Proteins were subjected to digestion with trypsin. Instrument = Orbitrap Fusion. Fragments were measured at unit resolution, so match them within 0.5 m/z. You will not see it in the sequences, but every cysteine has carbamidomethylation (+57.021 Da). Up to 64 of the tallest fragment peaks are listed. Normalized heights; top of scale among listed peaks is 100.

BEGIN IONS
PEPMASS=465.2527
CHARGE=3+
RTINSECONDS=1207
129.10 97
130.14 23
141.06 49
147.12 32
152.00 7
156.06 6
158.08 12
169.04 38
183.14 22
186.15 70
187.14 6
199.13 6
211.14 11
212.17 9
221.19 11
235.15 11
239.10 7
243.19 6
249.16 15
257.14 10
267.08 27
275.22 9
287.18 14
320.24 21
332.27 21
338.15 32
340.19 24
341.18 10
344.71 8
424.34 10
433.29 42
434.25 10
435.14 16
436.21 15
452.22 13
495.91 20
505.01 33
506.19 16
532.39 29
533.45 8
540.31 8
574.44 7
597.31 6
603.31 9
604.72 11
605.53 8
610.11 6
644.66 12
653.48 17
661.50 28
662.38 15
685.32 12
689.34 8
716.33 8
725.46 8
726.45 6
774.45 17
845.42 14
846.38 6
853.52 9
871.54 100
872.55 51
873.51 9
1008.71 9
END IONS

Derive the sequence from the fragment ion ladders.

At charge 3+, a precursor m/z of 465.2527 gives a neutral mass of 1392.736 Da.

The y ladder begins at 19.018 (water plus a proton) and is read from the C-terminus:
y1 147.12: +128.10 = K/Q
y2 275.22: +128.10 = K/Q
y3 332.27: +57.05 = G
y4 433.29: +101.02 = T
y5 532.39: +99.10 = V
y6 661.50: +129.11 = E
y7 774.45: +112.95 = L/I
y8 871.54: +97.09 = P
y9 1008.71: +137.17 = H
How far from the last y ion to MH+? 385.03 = unidentified residues

b series (read from the N-terminus; start 1.007, a proton):
b2 186.15: +185.14 = a mass that would fit A + N, or G + K/Q
b3 257.14: +70.99 = A

Between the cleavages of b 257.14 and y 1008.71, by the precursor mass: 128.90 = E

What the steps support is (185.14 Da)AEHPLEVTG(K/Q)(K/Q); they leave the rest open. Read L as L or I.

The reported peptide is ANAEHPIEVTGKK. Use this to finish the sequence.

185.14 Da is AN, whose residues add up to 185.080.
Whole peptide: calculated 1392.736 Da, measured 1392.736.

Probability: 99%
Assigned peaks: 129.10 is y1-H2O; 147.12 is y1; 158.08 is a2; 169.04 is b2-NH3; 186.15 is b2; 239.10 is b3-H2O; 257.14 is b3; 275.22 is y2; 332.27 is y3; 433.29 is y4; 434.25 is y4+i; 505.01 is y9^2; 532.39 is y5; 533.45 is y5+i; 604.72 is y11^2; 661.50 is y6; 662.38 is y6+i; 774.45 is y7; 853.52 is y8-H2O; 871.54 is y8; 872.55 is y8+i; 1008.71 is y9